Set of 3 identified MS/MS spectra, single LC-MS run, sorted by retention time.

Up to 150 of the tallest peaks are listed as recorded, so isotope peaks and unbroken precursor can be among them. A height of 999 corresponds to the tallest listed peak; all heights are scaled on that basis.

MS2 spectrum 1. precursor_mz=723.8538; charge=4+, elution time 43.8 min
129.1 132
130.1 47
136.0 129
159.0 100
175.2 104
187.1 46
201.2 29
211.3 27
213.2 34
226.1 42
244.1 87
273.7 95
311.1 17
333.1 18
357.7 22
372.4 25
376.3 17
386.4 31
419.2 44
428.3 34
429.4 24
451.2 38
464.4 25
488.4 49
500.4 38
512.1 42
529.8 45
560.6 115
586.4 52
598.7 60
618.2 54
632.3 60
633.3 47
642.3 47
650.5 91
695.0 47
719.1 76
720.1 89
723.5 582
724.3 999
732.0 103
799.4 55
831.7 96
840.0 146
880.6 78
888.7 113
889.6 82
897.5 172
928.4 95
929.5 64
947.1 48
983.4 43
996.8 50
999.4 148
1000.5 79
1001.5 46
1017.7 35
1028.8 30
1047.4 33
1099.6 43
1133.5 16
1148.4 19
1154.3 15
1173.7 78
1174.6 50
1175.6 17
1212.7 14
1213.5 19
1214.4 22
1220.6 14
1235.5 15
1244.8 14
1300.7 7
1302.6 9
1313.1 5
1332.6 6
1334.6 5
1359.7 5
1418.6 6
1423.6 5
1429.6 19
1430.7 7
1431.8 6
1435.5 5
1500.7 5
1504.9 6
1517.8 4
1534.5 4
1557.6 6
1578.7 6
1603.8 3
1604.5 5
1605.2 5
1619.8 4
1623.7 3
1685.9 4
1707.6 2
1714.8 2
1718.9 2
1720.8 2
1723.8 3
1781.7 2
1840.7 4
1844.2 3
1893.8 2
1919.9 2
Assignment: DAVEREVEAVDSEYQIGRPSDTNRR selected as M+1
Confidence in the match: 99%
Not ruled out: none
Calculated mass: 2890.3805 Da | Backbone bonds with an ion: 12 of 24 | Source protein: Nardilysin (nrdc.S, A0A1L8GFX3) | Protein's organism: Xenopus laevis
Peak assignments: [(897.5, "y15(2+)"), (999.4, "b9"), (840.0, "y14(2+)"), (136.0, "imm Y"), (560.6, "y14(3+)"), (175.2, "y1"), (732.0, "y12(2+)"), (159.0, "a2"), (273.7, "y4(2+)"), (928.4, "b8"), (650.5, "y11(2+) or b12(2+)"), (1000.5, "b9+i"), (1173.7, "b21(2+)"), (719.1, "parent-18(4+)"), (929.5, "b8+i"), (598.7, "y15(3+)"), (799.4, "b7"), (586.4, "y10(2+)"), (488.4, "y12(3+)"), (947.1, "y16(2+)"), (187.1, "b2"), (529.8, "y9(2+)"), (983.4, "y8-18"), (500.4, "b9(2+)"), (428.3, "y3-17"), (1047.4, "y18(2+)"), (1213.5, "b11"), (1429.6, "b13"), (1430.7, "b13+i"), (1300.7, "b12"), (1720.8, "b15")]

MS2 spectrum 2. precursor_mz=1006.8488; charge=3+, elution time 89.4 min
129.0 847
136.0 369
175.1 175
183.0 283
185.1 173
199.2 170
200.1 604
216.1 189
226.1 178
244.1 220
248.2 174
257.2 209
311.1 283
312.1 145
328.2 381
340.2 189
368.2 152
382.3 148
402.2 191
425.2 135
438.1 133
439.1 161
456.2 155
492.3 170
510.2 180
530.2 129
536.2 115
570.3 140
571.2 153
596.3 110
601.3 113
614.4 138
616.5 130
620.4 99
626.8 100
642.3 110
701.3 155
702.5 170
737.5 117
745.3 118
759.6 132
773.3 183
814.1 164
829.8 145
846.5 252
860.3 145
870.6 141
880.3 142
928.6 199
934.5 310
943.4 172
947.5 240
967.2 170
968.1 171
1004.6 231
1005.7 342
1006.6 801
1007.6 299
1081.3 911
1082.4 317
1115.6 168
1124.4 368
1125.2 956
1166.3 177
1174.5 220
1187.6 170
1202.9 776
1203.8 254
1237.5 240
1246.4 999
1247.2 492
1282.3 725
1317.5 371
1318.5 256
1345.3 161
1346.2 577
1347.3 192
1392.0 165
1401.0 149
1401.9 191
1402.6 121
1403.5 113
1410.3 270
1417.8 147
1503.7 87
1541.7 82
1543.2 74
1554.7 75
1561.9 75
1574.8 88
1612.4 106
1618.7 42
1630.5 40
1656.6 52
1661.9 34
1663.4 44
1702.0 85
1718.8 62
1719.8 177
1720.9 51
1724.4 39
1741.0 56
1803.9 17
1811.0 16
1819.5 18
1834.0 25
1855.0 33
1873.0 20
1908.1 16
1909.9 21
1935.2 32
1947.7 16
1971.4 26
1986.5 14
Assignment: AQQGAASGVSPMTLGTGEGKEVDILQMLTK selected as M+1
Confidence in the match: 99%
Not ruled out: none
Calculated mass: 3016.5209 Da | Backbone bonds with an ion: 16 of 29
Peak assignments: [(1246.4, "y24(2+)"), (1081.3, "y20(2+)"), (129.0, "y1-18"), (1202.9, "y23(2+)"), (200.1, "b2"), (328.2, "b3"), (1317.5, "y26(2+) or y11"), (1124.4, "y21(2+)"), (183.0, "b2-17"), (311.1, "b3-17 or y5(2+)"), (846.5, "y7"), (1174.5, "y22(2+)"), (510.2, "b6-17"), (248.2, "y2"), (943.4, "y8-18"), (967.2, "y18(2+)"), (492.3, "y4"), (1115.6, "y21-18(2+)"), (439.1, "b5-17"), (456.2, "b5"), (368.2, "b4-17"), (860.3, "y16(2+)"), (614.4, "b7"), (596.3, "b7-18"), (620.4, "y5"), (1503.7, "y13"), (1718.8, "y16"), (1661.9, "y15"), (1811.0, "b20-18")]

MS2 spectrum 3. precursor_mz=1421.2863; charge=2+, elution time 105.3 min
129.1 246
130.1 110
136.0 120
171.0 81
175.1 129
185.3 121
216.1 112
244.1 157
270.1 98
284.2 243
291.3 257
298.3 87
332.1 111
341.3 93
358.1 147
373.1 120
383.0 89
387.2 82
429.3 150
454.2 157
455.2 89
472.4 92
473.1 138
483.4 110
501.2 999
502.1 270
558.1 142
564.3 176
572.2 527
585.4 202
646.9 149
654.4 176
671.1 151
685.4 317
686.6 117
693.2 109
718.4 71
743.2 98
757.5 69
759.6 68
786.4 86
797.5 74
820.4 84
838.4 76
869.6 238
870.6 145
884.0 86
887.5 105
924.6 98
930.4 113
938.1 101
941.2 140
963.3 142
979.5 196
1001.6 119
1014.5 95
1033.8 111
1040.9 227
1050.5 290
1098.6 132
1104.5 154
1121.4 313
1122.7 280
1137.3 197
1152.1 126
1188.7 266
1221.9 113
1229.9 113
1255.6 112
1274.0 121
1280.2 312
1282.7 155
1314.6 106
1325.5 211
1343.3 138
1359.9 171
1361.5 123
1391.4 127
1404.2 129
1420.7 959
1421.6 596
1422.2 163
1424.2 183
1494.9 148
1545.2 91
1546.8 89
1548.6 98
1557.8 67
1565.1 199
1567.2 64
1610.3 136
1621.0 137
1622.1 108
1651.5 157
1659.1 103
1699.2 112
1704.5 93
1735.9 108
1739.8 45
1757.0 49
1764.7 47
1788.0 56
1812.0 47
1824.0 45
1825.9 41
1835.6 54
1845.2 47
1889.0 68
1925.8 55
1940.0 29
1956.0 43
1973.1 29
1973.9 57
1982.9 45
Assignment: GILVMASQYQQPAEKDLVAILAPLSGK selected as M+1
Confidence in the match: 90%
Not ruled out: none
Calculated mass: 2839.5518 Da | Backbone bonds with an ion: 9 of 26
Peak assignments: [(501.2, "y5"), (572.2, "y6"), (685.4, "y7"), (502.1, "y5+i"), (291.3, "y3"), (129.1, "y1-18"), (284.2, "b3"), (869.6, "y9"), (585.4, "b6"), (654.4, "b7-18"), (870.6, "y9+i"), (136.0, "imm Y"), (686.6, "y7+i"), (1229.9, "y23(2+)"), (387.2, "y4-17"), (171.0, "b2"), (718.4, "y14-18(2+)")]

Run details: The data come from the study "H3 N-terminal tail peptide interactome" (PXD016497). Sample: Xenopus laevis. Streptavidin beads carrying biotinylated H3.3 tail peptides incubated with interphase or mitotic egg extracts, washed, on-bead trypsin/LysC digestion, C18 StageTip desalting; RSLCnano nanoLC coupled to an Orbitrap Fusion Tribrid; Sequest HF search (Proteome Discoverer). The sample: material: egg extract; extract: biotinylated H3.3 N-terminal tail peptide pull-down, streptavidin beads. Proteins were proteolysed with trypsin. Fragmentation technique: HCD. The fragment scans are low resolution (about ±0.5 m/z).